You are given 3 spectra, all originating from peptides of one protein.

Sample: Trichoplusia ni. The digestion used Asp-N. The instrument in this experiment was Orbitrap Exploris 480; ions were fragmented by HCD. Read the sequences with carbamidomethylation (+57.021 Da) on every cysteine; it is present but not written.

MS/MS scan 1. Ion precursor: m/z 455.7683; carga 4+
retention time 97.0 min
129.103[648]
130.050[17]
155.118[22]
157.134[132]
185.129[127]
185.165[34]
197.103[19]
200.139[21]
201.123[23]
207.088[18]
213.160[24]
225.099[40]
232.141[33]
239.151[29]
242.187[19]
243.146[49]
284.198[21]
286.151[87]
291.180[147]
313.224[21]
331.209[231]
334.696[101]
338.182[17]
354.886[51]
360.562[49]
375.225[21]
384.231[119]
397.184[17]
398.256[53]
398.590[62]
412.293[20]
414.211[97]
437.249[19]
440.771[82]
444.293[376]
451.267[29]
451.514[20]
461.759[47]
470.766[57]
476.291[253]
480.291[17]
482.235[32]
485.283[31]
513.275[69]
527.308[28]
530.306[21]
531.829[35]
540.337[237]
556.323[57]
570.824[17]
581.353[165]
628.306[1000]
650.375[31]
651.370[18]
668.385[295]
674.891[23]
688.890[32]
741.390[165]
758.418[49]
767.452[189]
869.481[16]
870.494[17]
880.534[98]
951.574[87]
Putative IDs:
1. (+42.01)-SRQVDIKALVSHIVRG: confident
Peak identities:
628.306 → b5
444.293 → y4
668.385 → y6
476.291 → y9(2+)
540.337 → y10(2+)
331.209 → y3
767.452 → y7
741.390 → b6
581.353 → y5
291.180 → y5(2+)
157.134 → int(AL-CO)
185.129 → int(AL)
384.231 → y7(2+)
334.696 → y6(2+)
880.534 → y8
414.211 → b3
286.151 → b2
951.574 → y9
440.771 → y8(2+)
513.275 → b4
398.590 → y11(3+) iso1
470.766 → b8(2+)
398.256 → y11(3+)
360.562 → y10(3+)
461.759 → b8-H2O(2+)
225.099 → int(SH)
531.829 → y10-NH3(2+)
185.165 → int(LV-CO)
232.141 → y2
688.890 → b12(2+)
485.283 → a4
650.375 → y6-H2O
451.267 → p-H2O(4+)
527.308 → b9(2+)
213.160 → int(LV)
375.225 → y7-H2O(2+)
200.139 → int(KA)
284.198 → int(ALV)
530.306 → b14(3+)
313.224 → int(IKA)
451.514 → p-NH3(4+)
412.293 → int(KALV)
242.187 → int(IK)
197.103 → int(SH-CO)
437.249 → int(LVSH)
207.088 → int(SH-H2O)
338.182 → int(SHI)
397.184 → b3-NH3
130.050 → b1
869.481 → b7

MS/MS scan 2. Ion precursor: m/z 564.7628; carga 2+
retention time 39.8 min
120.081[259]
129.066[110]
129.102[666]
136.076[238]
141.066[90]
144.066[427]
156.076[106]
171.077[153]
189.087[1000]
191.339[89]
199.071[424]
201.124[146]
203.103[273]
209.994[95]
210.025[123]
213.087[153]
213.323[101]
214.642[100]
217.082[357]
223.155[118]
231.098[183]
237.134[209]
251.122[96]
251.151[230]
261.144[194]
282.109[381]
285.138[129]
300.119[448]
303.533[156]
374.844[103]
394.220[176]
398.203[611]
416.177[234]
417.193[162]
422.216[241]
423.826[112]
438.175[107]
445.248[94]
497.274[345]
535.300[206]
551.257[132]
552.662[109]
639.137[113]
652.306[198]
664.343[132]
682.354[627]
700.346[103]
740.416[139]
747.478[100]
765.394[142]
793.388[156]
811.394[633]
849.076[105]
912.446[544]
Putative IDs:
1. DTTEGQVHLE: confident
Peak identities:
189.087 → a2
811.394 → y7
682.354 → y6
398.203 → y3
912.446 → y8
300.119 → b3-H2O
199.071 → b2-H2O
217.082 → b2
497.274 → y4
203.103 → int(TT)
422.216 → int(GQVH)
416.177 → int(TEGQ)
251.151 → int(HL)
237.134 → int(VH)
261.144 → y2
231.098 → int(TE)
793.388 → y7-H2O
213.087 → int(TE-H2O)
664.343 → y6-H2O
223.155 → int(HL-CO)

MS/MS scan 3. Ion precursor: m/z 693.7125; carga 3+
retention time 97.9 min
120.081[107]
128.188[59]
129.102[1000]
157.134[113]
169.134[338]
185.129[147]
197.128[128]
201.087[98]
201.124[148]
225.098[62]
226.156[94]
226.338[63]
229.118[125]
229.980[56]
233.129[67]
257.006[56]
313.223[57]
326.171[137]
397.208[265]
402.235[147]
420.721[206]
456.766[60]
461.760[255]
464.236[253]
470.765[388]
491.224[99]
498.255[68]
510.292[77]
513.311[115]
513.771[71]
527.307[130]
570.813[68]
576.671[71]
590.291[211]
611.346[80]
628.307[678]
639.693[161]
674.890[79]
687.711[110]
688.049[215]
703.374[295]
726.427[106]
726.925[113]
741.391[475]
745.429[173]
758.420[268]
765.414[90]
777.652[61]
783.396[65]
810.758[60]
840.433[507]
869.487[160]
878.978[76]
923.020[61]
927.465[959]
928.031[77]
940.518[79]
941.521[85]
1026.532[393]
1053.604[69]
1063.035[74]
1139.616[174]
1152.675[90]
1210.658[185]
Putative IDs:
1. (+42.01)-SRQVDIKALVSHIVRGDGS: confident
Peak identities:
927.465 → y9
628.307 → b5
840.433 → y8
741.391 → b6
1026.532 → y10
470.765 → b8(2+)
703.374 → y7
461.760 → b8-H2O(2+)
464.236 → y9(2+)
688.049 → p-H2O(3+) iso1
590.291 → y6
420.721 → y8(2+)
1210.658 → y12
1139.616 → y11
745.429 → b13(2+)
869.487 → b7
201.124 → int(DI-CO)
185.129 → int(AL)
527.307 → b9(2+)
229.118 → int(DI)
157.134 → int(AL-CO)
726.925 → y14(2+) iso1
687.711 → p-H2O(3+)
726.427 → y14(2+)
491.224 → y5
1152.675 → b10
941.521 → b8 iso1
611.346 → b11-H2O(2+)
940.518 → b8
513.771 → y10(2+)
1053.604 → b9
225.098 → int(SH)
313.223 → int(IKA)

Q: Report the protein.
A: Zinc finger protein 91-like (LOC113507241, A0A7E5X0B4).

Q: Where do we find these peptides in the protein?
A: SRQVDIKALVSHIVRG (2-17), SRQVDIKALVSHIVRGDGS (2-20), DTTEGQVHLE (29-38).

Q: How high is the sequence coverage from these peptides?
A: They cover 29 of 1423 residues (2%).